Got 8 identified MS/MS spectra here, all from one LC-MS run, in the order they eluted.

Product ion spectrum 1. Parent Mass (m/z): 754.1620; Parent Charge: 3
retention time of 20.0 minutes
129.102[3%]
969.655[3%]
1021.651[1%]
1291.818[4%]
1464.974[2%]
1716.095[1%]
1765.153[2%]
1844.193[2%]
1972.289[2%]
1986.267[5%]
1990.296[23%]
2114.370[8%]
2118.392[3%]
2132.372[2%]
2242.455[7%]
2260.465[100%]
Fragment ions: y1-H2O at 129.102; y9 at 969.655; b10 at 1021.651; b13 at 1291.818; y14 at 1464.974; b17 at 1716.095; y17 at 1765.153; y19-H2O at 1972.289; b20 at 1986.267; y19 at 1990.296; b21 at 2114.370; y20 at 2118.392; prec at 2260.465
Plausible peptides:
1) AAKPKTAKPKAAKPKKAAAKKK: 90%
Mass error: +0.5 ppm | Explained intensity: 93% | Bonds covered: 9 of 21 | Precursor neutral mass: 2259.464 Da

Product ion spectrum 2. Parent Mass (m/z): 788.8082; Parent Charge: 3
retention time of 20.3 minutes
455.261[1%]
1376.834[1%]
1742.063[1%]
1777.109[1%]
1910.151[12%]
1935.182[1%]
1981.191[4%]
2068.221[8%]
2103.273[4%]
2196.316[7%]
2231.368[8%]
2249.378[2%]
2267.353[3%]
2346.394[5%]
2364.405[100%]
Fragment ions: b5 at 455.261; b14 at 1376.834; y16 at 1742.063; y18 at 1910.151; y19 at 1981.191; y20 at 2068.221; b21 at 2103.273; y21 at 2196.316; b22 at 2231.368; y22 at 2267.353; prec at 2364.405
Plausible peptides:
1) PAKSAPAPKKGSKKAVTKAQKKD: 90%
Mass error: +0.6 ppm | Explained intensity: 94% | Bonds covered: 9 of 22 | Precursor neutral mass: 2363.403 Da

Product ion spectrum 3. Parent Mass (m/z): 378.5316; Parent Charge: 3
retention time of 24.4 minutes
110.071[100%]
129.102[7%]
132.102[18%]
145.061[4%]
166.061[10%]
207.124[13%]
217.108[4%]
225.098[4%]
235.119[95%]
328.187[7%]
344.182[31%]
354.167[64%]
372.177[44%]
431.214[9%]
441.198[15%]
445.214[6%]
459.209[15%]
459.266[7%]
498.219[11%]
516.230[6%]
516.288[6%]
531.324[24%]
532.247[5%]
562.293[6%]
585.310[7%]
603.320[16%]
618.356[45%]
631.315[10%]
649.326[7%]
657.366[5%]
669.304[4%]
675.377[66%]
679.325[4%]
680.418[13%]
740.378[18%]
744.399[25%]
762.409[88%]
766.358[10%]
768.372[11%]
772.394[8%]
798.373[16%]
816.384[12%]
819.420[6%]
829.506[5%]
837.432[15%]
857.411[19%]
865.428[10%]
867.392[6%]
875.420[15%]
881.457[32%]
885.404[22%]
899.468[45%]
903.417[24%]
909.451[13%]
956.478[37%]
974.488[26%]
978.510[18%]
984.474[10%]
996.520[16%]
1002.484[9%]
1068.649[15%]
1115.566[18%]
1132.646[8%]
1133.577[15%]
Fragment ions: imm(H) at 110.071; y1 at 132.102; internal-SG at 145.061; a2 at 207.124; b2-H2O at 217.108; internal-HS at 225.098; b2 at 235.119; a3 at 344.182; b3-H2O at 354.167; b3 at 372.177; a4 at 431.214; b4-H2O at 441.198; b4 at 459.209; b5-H2O at 498.219; b5 at 516.230; y5 at 531.324; y6 at 618.356; y7-H2O at 657.366; y7 at 675.377; y8-H2O at 744.399; y8 at 762.409; b8-H2O at 798.373; b8 at 816.384; a9 at 875.420; y9-H2O at 881.457; b9-H2O at 885.404; y9 at 899.468; b9 at 903.417; a10 at 974.488; y10-H2O at 978.510; b10-H2O at 984.474; y10 at 996.520; b10 at 1002.484; prec at 1133.577
Plausible peptides:
1) HPHSGSGRSVL: 99%
Mass error: -0.7 ppm | Explained intensity: 75% | Bonds covered: 9 of 10 | Precursor neutral mass: 1132.573 Da

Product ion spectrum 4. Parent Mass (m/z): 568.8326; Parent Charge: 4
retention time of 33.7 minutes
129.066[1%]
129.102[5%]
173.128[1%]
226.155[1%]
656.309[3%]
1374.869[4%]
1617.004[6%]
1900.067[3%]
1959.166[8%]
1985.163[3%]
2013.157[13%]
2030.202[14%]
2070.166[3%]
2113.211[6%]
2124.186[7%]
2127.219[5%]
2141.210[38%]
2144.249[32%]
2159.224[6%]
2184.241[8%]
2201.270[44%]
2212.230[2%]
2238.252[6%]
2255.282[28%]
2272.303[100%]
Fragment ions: b2 at 129.066; b7 at 656.309; y11 at 1374.869; y13 at 1617.004; b17 at 1900.067; y16 at 1959.166; a18 at 1985.163; b18 at 2013.157; y17 at 2030.202; a19 at 2113.211; b19-NH3 at 2124.186; y18-NH3 at 2127.219; b19 at 2141.210; y18 at 2144.249; y19-NH3 at 2184.241; y19 at 2201.270; prec at 2272.303
Plausible peptides:
1) AGNAARDNKKTRIIPRHLQL: 90%
Mass error: -1.0 ppm | Explained intensity: 85% | Bonds covered: 9 of 19 | Precursor neutral mass: 2271.301 Da

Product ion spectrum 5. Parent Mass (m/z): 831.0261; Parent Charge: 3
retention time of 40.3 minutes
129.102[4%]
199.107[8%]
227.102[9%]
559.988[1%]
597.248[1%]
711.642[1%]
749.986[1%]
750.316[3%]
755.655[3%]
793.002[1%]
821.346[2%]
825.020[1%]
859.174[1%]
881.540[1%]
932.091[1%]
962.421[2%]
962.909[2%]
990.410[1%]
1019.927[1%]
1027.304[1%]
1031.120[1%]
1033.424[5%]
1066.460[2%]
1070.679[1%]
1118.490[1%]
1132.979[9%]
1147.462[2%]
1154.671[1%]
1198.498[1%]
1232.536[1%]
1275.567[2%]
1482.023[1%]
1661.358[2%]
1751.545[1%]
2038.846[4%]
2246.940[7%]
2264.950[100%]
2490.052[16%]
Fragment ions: a2 at 199.107; b2 at 227.102; y5 at 597.248; y19+++ at 755.655; y7 at 821.346; prec-H2O+++ at 825.020; y16++ at 962.421; y17++ at 1019.927; y9 at 1033.424; y19++ at 1132.979; y10 at 1147.462; b10-H2O at 1198.498; y11 at 1275.567; y17 at 2038.846; y19-H2O at 2246.940; y19 at 2264.950
Plausible peptides:
1) PEPEDENLYEKNPDSHGYDKD: 90%
Mass error: +4.2 ppm | Explained intensity: 77% | Bonds covered: 8 of 20 | Precursor neutral mass: 2490.056 Da

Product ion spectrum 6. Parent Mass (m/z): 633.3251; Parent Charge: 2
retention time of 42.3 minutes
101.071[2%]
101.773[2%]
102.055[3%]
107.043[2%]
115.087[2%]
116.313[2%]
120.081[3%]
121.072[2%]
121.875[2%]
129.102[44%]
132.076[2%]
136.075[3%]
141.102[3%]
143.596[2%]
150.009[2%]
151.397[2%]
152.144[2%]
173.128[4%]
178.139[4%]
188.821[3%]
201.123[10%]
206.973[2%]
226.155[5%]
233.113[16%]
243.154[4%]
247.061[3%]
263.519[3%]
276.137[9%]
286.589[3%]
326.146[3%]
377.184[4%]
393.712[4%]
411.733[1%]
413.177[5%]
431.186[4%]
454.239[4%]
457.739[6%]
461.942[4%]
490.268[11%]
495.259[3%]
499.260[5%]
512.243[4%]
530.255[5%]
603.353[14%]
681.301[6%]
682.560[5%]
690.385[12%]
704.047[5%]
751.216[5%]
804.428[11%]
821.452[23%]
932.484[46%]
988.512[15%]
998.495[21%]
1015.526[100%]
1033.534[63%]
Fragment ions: imm(Q) at 101.071; internal-LS-CO at 173.128; internal-LS at 201.123; y2 at 233.113; b2 at 276.137; b3 at 377.184; b7-H2O++ at 393.712; internal-SNQT at 431.186; b8-H2O++ at 457.739; b4 at 490.268; b5 at 603.353; b6 at 690.385; b7 at 804.428; b8 at 932.484; b9-H2O at 1015.526; b9 at 1033.534
Plausible peptides:
1) M(ox)KTILSNQTVD: 99%
Mass error: +1.9 ppm | Explained intensity: 59% | Bonds covered: 8 of 10 | Precursor neutral mass: 1264.636 Da

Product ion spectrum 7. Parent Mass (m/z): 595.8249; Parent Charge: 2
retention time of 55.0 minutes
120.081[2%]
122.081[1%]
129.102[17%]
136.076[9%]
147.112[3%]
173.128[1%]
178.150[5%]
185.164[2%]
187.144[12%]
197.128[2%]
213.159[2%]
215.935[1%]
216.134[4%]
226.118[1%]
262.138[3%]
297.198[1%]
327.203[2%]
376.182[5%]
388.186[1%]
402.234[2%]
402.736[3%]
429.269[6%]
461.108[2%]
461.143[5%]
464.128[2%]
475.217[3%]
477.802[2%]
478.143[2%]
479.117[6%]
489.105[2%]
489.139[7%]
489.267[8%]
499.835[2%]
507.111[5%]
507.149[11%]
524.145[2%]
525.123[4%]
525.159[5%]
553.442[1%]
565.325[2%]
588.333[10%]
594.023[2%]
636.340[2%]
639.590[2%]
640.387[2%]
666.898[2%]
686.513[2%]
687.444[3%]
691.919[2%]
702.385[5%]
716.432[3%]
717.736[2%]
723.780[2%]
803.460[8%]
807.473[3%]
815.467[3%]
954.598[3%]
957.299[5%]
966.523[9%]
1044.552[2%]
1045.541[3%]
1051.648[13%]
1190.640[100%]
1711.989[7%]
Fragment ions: y1-H2O at 129.102; imm(Y) at 136.076; y1 at 147.112; a2 at 197.128; y2 at 262.138; internal-VIN at 327.203; y3 at 376.182; b3 at 388.186; y7++ at 402.234; b4 at 475.217; y4 at 489.267; y5 at 588.333; b6 at 702.385; y6 at 716.432; y7 at 803.460; b7 at 815.467; y8 at 966.523; prec at 1190.640
Plausible peptides:
1) (pyro)-QLYSKVINDK: 99%
Mass error: +0.8 ppm | Explained intensity: 55% | Bonds covered: 8 of 9 | Precursor neutral mass: 1189.635 Da

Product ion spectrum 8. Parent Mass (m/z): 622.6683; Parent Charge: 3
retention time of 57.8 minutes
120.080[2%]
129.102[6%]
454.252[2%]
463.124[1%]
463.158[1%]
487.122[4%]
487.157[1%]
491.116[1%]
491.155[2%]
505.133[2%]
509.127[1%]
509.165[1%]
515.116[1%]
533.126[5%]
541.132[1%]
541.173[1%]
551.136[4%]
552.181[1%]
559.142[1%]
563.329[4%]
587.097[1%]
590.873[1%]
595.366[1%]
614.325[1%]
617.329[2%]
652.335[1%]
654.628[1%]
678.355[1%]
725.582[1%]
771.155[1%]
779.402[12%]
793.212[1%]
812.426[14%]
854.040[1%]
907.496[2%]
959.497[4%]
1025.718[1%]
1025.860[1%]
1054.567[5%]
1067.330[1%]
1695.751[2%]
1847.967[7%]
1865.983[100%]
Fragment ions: b2-NH3++ at 120.080; y7++ at 454.252; y4 at 563.329; b11++ at 652.335; y5 at 678.355; y6 at 779.402; b7 at 812.426; y7 at 907.496; b8 at 959.497; y8 at 1054.567; prec at 1865.983
Plausible peptides:
1) VREIAQDFKTDLRFQ: 90%
Mass error: +1.9 ppm | Explained intensity: 70% | Bonds covered: 5 of 14 | Precursor neutral mass: 1864.983 Da

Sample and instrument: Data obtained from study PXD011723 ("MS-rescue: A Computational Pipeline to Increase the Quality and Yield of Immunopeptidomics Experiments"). The sample comes from Homo sapiens. Detergent lysis, W6/32 anti-HLA class I immunoprecipitation, acid elution, reversed-phase prefractionation pooled into two fractions (odd/even), nano-UPLC-MS/MS on Orbitrap Fusion Lumos, unspecific cleavage, label-free. Recorded for this sample: strain: Jurkat; material: cells; health: T-cell acute lymphoblastic leukemia; treatment: lysis with sodium deoxycholate; dose: 0.25% (w/v); extract: HLA class I immunoprecipitation (W6/32); fraction: pooled odd fractions. No enzymatic digestion preceded the measurement of these peptides. Analysis was carried out on Orbitrap Fusion Lumos.